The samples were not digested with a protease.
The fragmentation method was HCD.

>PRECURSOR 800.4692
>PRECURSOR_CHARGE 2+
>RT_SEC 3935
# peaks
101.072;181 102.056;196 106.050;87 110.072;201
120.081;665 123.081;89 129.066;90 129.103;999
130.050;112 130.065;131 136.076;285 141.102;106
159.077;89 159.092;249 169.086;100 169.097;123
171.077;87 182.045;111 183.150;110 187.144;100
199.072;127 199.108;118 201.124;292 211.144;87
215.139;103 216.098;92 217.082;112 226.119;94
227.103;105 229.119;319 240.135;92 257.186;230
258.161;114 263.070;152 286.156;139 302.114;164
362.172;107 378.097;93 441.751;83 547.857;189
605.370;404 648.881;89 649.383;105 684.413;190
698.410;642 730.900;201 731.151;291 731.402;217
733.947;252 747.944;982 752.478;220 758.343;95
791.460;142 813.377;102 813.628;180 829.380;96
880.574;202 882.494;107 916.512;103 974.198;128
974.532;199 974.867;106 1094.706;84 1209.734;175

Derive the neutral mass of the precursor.
The value is 1598.924 Da, the product of (m/z − 1.00728) and 2.

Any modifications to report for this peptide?
Yes; acetylation on the N-terminus.

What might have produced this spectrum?
(+42.01)-AGRKLALKTIDWVS, 0.98

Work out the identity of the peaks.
[(106.050, "y1"), (159.092, "Imm-W"), (171.077, "b2"), (547.857, "b10++"), (605.370, "b11++"), (698.410, "b12++"), (747.944, "b13++"), (752.478, "b7"), (791.460, "precursor-H2O++"), (880.574, "b8"), (1094.706, "b10"), (1209.734, "b11")]

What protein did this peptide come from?
ATP synthase peripheral stalk subunit d, mitochondrial (Atp5pd, Q9DCX2), residues 2 to 15.

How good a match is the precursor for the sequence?
The theoretical m/z is 800.4645, which gives an error of +5.9 ppm.

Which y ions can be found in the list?
y1.

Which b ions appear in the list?
b2, b7, b8, b10, b11, b12 and b13.